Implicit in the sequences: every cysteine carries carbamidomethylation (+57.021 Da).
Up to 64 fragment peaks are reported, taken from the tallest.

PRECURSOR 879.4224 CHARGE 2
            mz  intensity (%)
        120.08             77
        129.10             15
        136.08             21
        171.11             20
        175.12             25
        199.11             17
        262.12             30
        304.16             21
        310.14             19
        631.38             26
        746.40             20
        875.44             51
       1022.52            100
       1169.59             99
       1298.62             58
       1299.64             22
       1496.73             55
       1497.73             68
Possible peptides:
  FNPTEFFEDTIIER (confidence 99%)
Modifications: none; Calculated mass: 1756.8308 Da; Mass error: -0.3 ppm; Intensity explained: 90%; Backbone bonds with an ion: 9 of 13; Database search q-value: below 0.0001; Taxon: Solanum lycopersicum; Measured neutral mass: 1756.830 Da
Assignments:
120.08  F immonium
171.11  internal PT-CO
175.12  y1
199.11  internal PT
262.12  b2
304.16  y2
631.38  y5
746.40  y6
875.44  y7
1022.52  y8
1169.59  y9
1298.62  y10
1496.73  y12
1497.73  y12 isotope

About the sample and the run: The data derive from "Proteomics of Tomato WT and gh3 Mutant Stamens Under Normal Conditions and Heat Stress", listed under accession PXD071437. The analysed material came from Solanum lycopersicum. Recorded for this sample: strain: Micro-Tom; material: stamens from 10 mm floral buds. Proteins were subjected to digestion with trypsin. Analysis was carried out on Q Exactive.